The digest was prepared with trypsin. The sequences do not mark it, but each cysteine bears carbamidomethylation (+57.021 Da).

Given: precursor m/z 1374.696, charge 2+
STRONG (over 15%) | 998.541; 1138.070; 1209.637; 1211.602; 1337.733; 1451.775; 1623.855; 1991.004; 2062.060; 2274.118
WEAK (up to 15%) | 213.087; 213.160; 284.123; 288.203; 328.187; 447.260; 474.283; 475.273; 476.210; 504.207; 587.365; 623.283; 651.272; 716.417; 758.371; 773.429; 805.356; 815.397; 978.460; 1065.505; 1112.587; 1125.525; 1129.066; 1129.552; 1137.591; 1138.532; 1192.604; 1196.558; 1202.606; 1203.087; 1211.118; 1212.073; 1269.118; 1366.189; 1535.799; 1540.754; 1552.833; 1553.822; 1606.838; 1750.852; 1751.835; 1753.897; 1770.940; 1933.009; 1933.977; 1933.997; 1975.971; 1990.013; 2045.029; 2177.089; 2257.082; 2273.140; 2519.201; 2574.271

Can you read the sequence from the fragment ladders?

For the precursor at m/z 1374.696 in charge state 2+, the neutral mass is 2747.377 Da.

y-ion ladder, read starting at the C-terminus, from H2O plus a proton (19.018):
y2 288.203: +269.185 = a gap, perhaps L/I + R
y3 474.283: +186.080 = W
y4 587.365: +113.082 = L/I
y5 716.417: +129.052 = E
y6 773.429: +57.012 = G
y8 998.541: +225.112 = a gap, perhaps P + Q
y9 1112.587: +114.046 = N
y10 1209.637: +97.050 = P
y11 1337.733: +128.096 = K
y12 1451.775: +114.042 = N
y13 1552.833: +101.058 = T
y14 1623.855: +71.022 = A
y15 1770.940: +147.085 = F
y16 1933.997: +163.057 = Y
y17 1991.004: +57.007 = G
y18 2062.060: +71.056 = A
y19 2177.089: +115.029 = D
Taking the last y ion from MH+ leaves 571.30 = an unassigned stretch

b series, reading in from the N-terminus, initial value a proton (1.007):
b2 213.160: +212.153 = a gap, perhaps L/I + V
b3 328.187: +115.027 = D
b(n) 758.371: +430.184 = an unassigned stretch
b(n) 815.397: +57.026 = G
b(n) 978.460: +163.063 = Y
b(n) 1125.525: +147.065 = F
b(n) 1196.558: +71.033 = A
b(n) 1750.852: +554.294 = an unassigned stretch
b(n) 1975.971: +225.119 = a gap, perhaps P + Q
b(n) 2574.271: +598.300 = an unassigned stretch
Final b -> MH+ less water: 156.10 = R

Between the cleavages of b 328.187 and y 2177.089, by the precursor mass: 244.12 = a gap, perhaps F + P, or L/I + M
Between the cleavages of b 2574.271 and y 288.203, by the precursor mass: 113.08 = L/I

From these steps alone: [gap 212.153]D[gap 244.12]DAGYFATNKPN[gap 225.119]GELWLR. Read L as L or I.

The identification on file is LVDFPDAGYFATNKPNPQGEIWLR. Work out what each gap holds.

212.153 Da is LV, whose residues add up to 212.152.
244.12 Da is FP, whose residues add up to 244.121.
225.119 Da is PQ, whose residues add up to 225.111.
The whole peptide comes to 2747.371 Da, against 2747.377 measured.

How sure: firm, 99%
Labelled peaks: internal PD 213.087 | b2 213.160 | internal PDA 284.123 | y2 288.203 | b3 328.187 | y3 474.283 | internal PDAGY 504.207 | y4 587.365 | internal PNPQGE 623.283 | y5 716.417 | b7 758.371 | y6 773.429 | b8 815.397 | b9 978.460 | y8 998.541 | y9 1112.587 | b10 1125.525 | b21-H2O++ 1129.066 | b21-NH3++ 1129.552 | y20++ 1137.591 | b21++ 1138.070 | y10-NH3 1192.604 | b11 1196.558 | y21-NH3++ 1202.606 | y10 1209.637 | y21++ 1211.118 | y11 1337.733 | precursor-NH3++ 1366.189 | y12 1451.775 | y13-NH3 1535.799 | y13 1552.833 | y14-NH3 1606.838 | y14 1623.855 | b16 1750.852 | y15-NH3 1753.897 | y15 1770.940 | y16 1933.997 | b18 1975.971 | y17 1991.004 | y18-NH3 2045.029 | y18 2062.060 | y19 2177.089 | b21-H2O 2257.082 | y20 2274.118 | y22-NH3 2519.201 | b23 2574.271